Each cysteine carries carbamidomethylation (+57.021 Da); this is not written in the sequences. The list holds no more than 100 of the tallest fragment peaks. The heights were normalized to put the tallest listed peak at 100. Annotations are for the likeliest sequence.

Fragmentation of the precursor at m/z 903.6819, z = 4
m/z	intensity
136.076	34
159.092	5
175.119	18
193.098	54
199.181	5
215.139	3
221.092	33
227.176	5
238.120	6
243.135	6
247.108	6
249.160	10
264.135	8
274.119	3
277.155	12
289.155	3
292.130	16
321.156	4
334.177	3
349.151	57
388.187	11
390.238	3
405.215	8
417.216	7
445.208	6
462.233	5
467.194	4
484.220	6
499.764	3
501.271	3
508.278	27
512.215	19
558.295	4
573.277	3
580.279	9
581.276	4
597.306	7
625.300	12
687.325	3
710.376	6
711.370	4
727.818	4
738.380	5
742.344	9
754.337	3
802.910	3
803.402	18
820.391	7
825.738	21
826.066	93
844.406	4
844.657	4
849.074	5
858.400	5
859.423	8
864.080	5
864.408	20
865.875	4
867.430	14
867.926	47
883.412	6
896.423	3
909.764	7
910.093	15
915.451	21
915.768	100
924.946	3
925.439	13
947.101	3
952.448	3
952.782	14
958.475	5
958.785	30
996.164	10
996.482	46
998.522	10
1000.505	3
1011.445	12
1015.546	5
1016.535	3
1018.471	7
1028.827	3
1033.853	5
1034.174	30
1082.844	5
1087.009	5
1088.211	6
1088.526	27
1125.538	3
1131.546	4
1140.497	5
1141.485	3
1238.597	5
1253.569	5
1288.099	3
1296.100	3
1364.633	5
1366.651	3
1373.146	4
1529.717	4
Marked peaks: 136.076 imm Y, 159.092 imm W, 175.119 y1, 193.098 a2, 199.181 internal LL-CO, 215.139 internal LE-CO, 221.092 b2, 227.176 internal LL, 243.135 internal LE, 249.160 internal YL-CO, 264.135 internal YQ-CO, 277.155 internal YL, 292.130 internal YQ, 321.156 a3, 349.151 b3, 390.238 internal YLL, 405.215 internal QYL, 445.208 internal AFQ[Deamidated]P, 484.220 a4, 499.764 y8-NH3²⁺, 508.278 y8²⁺, 512.215 b4, 573.277 internal PGDFR, 597.306 a5, 625.300 b5, 738.380 b6, 803.402 y13²⁺, 826.066 y19³⁺, 859.423 y14-NH3²⁺, 864.408 y20³⁺, 867.430 b7, 867.926 y14²⁺, 883.412 y21³⁺, 915.768 y22³⁺, 925.439 y15²⁺, 958.785 y23³⁺, 996.482 y24³⁺, 998.522 y8-NH3, 1015.546 y8, 1018.471 y16²⁺, 1034.174 y25³⁺, 1087.009 y17²⁺, 1088.526 y26³⁺, 1238.597 y19²⁺, 1296.100 y20²⁺, 1364.633 y22-NH3²⁺, 1373.146 y22²⁺
Interpretation: GYQYLLEPGDFRHWN[Deamidated]EWGAFQ[Deamidated]PQMQSLRR
Confidence: confident
Could also be: -
Mods: deamidation on N15 and deamidation on Q21
Precursor error: +4.0 ppm
Share of listed intensity explained: 74%
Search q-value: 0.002
From protein: Beta-crystallin B1 (CRYBB1, P53674)
Neutral mass: 3610.698 Da

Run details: The material is from Homo sapiens. Experimental condition: material: lens fiber cells; extract: urea-insoluble fraction; lens region: cortex. Peptides were produced with trypsin as the protease. The instrument in this experiment was Q Exactive; ions were fragmented by HCD.